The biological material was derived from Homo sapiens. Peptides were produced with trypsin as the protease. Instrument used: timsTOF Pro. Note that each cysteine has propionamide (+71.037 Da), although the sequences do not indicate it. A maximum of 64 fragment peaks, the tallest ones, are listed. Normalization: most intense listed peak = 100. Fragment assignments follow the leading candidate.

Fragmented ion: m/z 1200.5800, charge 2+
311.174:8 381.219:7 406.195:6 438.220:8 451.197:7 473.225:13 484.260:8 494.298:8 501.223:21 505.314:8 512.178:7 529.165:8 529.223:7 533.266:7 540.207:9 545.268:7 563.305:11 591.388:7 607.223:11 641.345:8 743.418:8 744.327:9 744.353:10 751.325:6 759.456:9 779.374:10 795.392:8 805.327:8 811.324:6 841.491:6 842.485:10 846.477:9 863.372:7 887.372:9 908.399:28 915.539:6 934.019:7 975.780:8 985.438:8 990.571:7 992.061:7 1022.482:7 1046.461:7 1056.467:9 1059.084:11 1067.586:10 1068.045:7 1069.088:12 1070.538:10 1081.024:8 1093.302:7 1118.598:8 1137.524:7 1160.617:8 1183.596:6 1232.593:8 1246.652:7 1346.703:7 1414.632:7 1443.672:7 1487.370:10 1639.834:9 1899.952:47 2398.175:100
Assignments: {"y3 +FSK": 381.219, "y4 +L": 494.298, "y7 +VTF": 841.491, "y13": 1639.834, "y15 +PY": 1899.952, "b4": 501.223, "b7 +PYF": 908.399, "y17-H2O 2+": 1070.538, "a4": 473.225}
Candidate: EIEEPYFFLDEFVTFLFSK [high]
Error: -6.6 ppm
Intensity explained: 22%
Cleavages seen: 6 of 18
Organism: Homo sapiens
Order not shown by the fragments: E1-E4, P5-Y6, F8-F12, V13-F15, F17-K19